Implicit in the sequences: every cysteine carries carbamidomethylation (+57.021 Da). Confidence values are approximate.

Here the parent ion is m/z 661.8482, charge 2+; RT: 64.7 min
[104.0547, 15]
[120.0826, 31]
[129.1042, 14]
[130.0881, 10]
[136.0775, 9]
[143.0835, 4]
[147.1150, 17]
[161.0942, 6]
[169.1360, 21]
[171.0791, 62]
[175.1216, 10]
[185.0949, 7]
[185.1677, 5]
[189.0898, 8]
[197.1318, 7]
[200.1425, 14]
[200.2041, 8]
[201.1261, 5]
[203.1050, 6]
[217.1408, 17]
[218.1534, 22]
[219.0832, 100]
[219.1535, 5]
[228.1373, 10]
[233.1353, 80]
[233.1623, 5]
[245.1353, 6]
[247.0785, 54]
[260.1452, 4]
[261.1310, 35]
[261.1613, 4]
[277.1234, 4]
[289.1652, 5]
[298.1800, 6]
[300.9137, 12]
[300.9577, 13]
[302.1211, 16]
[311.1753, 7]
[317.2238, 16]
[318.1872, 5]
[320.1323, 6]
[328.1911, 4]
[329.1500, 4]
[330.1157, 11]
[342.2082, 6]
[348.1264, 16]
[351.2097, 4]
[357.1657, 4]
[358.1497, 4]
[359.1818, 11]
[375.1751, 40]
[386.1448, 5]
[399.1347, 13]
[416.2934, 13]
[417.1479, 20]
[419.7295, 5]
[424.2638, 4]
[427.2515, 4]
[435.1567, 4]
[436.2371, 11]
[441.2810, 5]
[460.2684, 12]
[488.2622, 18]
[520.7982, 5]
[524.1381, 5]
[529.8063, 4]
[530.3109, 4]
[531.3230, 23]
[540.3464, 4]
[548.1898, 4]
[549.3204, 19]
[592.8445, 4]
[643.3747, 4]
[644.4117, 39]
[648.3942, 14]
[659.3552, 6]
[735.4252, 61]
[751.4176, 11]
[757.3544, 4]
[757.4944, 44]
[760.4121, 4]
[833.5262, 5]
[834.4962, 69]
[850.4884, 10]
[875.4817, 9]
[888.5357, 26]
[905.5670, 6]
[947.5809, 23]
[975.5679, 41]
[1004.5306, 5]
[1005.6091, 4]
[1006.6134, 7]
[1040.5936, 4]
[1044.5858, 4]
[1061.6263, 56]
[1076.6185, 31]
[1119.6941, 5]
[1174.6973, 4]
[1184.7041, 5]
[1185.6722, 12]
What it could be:
  DMTSMLLDVVAK: very strong, 99%
Molecular formula: C56H99N13O19S2
Mass error: +14.9 ppm
Intensity explained: 38%
Cleavages seen: 10 of 11
Observed mass: 1321.682 Da
Stretches of unproven order: D1-M2
Peak labels: [(219.0832, "a2"), (247.0785, "b2"), (757.4944, "y7"), (975.5679, "y9"), (644.4117, "y6"), (1076.6185, "y10"), (888.5357, "y8"), (531.3230, "y5"), (218.1534, "y2"), (417.1479, "b4-H2O"), (147.1150, "y1"), (317.2238, "y3"), (348.1264, "b3"), (104.0547, "Imm-M"), (200.1425, "y2-H2O"), (129.1042, "y1-H2O"), (416.2934, "y4"), (330.1157, "b3-H2O"), (130.0881, "y1-NH3"), (320.1323, "a3"), (342.2082, "internal-LLD"), (441.2810, "internal-LLDV"), (201.1261, "y2-NH3"), (548.1898, "b5-H2O"), (530.3109, "y10-H2O++ isotope"), (435.1567, "b4"), (328.1911, "internal-LDV"), (529.8063, "y10-H2O++")]
Looks chimeric with: M(ox)INIVSVLFNR/2 at m/z 661.38, with y1 175.1216, b2 261.1310, y2 289.1652, b3 375.1751, y3 436.2371, b4 488.2622, y4 549.3204, y5 648.3942, y6 735.4252, y7 834.4962, y8 947.5809, y9 1061.6263

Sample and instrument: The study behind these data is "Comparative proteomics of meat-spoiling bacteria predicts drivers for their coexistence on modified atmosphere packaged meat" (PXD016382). The proteins were cleaved with trypsin. The measurements used Q Exactive HF-X as the mass spectrometer and HCD for fragmentation.